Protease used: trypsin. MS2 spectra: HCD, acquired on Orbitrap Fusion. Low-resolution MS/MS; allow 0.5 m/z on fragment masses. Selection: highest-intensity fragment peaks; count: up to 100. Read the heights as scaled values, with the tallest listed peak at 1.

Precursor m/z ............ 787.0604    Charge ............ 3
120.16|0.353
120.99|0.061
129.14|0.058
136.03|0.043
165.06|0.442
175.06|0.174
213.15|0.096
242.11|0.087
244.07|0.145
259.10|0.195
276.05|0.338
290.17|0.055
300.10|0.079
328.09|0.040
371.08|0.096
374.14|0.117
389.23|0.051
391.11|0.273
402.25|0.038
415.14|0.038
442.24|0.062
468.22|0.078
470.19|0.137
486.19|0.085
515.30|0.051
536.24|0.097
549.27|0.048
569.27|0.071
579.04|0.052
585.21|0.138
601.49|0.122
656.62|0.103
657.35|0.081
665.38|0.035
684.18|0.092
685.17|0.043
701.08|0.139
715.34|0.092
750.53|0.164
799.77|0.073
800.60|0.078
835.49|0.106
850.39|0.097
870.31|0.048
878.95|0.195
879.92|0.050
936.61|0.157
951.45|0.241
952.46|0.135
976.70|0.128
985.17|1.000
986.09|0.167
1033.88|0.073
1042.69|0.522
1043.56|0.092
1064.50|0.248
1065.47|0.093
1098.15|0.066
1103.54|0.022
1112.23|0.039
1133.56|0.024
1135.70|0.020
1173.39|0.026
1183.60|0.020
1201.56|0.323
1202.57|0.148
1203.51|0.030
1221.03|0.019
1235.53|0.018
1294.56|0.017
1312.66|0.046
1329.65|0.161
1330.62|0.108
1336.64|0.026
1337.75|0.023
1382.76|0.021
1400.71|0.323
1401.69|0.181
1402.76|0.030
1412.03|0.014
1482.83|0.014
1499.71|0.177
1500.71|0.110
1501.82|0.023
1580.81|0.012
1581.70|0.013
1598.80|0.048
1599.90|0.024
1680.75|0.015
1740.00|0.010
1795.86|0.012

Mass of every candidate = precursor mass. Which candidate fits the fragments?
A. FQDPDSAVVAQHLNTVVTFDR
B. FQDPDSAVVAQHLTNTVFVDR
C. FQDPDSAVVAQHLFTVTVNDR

The peptide is FQDPDSAVVAQHLTNTVFVDR (B). Matched fragment ions of the b and y series: 21 for A, 25 for B and 22 for C.

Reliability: firm, 99%
Ion assignments: 985.17 is y18++, 1042.69 is y19++, 120.16 is immonium F, 276.05 is b2, 1201.56 is y10, 1400.71 is y12, 391.11 is b3, 1064.50 is y9, 951.45 is y8, 878.95 is y16++, 259.10 is b2-NH3, 1401.69 is y12 isotope, 1499.71 is y13, 175.06 is y1, 750.53 is y13++, 1329.65 is y11, 936.61 is y17++, 1202.57 is y10 isotope, 701.08 is y12++, 585.21 is b5-H2O, 470.19 is b4-H2O, 952.46 is y8 isotope, 601.49 is y10++, 374.14 is b3-NH3, 1500.71 is y13 isotope, 1330.62 is y11 isotope, 835.49 is y15++, 536.24 is y4, 850.39 is y7, 371.08 is y3-H2O, 1065.47 is y9 isotope, 799.77 is y14++, 290.17 is y2, 389.23 is y3, 1598.80 is y14, 1312.66 is y11-NH3, 665.38 is y11++, 1599.90 is y14 isotope, 1382.76 is y12-H2O, 1183.60 is y10-H2O